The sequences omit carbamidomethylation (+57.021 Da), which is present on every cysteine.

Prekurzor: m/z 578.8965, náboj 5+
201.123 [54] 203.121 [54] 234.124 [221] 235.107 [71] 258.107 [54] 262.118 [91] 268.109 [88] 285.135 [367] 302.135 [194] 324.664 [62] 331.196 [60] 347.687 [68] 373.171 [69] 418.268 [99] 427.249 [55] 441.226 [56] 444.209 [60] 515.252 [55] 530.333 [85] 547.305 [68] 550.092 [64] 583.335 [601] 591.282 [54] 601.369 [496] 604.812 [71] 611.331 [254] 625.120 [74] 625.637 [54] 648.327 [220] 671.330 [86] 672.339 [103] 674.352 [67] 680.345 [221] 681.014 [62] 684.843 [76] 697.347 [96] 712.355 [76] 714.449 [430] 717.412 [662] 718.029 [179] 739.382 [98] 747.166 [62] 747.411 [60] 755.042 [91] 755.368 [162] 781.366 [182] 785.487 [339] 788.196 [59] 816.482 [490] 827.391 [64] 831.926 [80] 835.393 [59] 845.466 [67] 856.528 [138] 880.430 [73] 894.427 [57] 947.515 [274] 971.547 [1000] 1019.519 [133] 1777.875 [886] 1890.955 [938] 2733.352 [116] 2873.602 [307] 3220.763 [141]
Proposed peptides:
#1 GVFHGIQNFLDSEKYAHMVGLETGLK [0.90]
Mods: none | Formula: C131H200N34O38S | Bond coverage: 12 of 25 | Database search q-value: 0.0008 | Protein: Glutamate dehydrogenase (NEMVEDRAFT_v1g243194, A7S6F3) | Protein positions: 258-283 | Measured neutral mass: 2889.446 Da | Residues the ladder does not order: G1-H4, G5-I6, S12-H17, G20-L21, T23-K26
Peak assignments:
201.12: y4-NH3^2
418.27: y4
441.23: b4
547.31: y5
583.34: a6
611.33: b6
717.41: y7
718.03: y19^3
739.38: b7
816.48: y8
831.93: y15^2
880.43: y16-H2O^2
947.52: y9
1019.52: y18^2
1777.88: y16
1890.96: y17

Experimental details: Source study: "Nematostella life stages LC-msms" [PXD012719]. Organism of origin: Nematostella vectensis. Proteins were proteolysed with trypsin. Which instrument? Q Exactive. Fragment m/z values are singly charged equivalents where a charge could be assigned, and as recorded otherwise.